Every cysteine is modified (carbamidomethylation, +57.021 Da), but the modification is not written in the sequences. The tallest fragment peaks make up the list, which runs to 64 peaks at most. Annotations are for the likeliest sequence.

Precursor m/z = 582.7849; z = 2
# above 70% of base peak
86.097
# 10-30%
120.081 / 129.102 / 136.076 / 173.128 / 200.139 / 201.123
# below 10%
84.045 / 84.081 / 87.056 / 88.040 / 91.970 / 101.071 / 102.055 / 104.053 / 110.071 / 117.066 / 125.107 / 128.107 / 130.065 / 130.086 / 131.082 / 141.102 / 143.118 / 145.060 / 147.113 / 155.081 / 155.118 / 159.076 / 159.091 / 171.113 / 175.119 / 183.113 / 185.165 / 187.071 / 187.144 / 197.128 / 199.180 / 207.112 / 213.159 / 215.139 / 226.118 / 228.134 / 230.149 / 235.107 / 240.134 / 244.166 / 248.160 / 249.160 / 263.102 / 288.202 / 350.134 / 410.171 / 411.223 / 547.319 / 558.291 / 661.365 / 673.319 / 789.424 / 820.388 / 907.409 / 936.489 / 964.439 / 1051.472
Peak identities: 147.113: y1 +K, 248.160: y2 +T, 411.223: y3 +Y, 558.291: y4 +F, 673.319: y5 +D, 820.388: y6 +F, 964.439: y8 +GS, 1051.472: y9 +S, 201.123: b2 +LS, 129.102: y1-18, 130.086: y1-17, 183.113: b2-18, 240.134: b3-18, 173.128: a2, 230.149: a3, 117.066: int. SG-28, 145.060: int. SG, 207.112: int. SF-28, 235.107: int. SF, 263.102: int. FD, 350.134: int. SFD, 410.171: int. FDF, 84.081: imm K-17, 86.097: imm L/I, 88.040: imm D, 120.081: imm F, 136.076: imm Y
Candidate peptides:
- LSGSFDFYTK	very strong, 99%
Mods: none
Molecular formula: C55H77N11O17
Mass error: +4.6 ppm
Share of listed intensity explained: 70%
Observed mass: 1163.555 Da

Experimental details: Peptides were generated by digestion with trypsin. Precursors were fragmented using HCD; instrument: Q Exactive.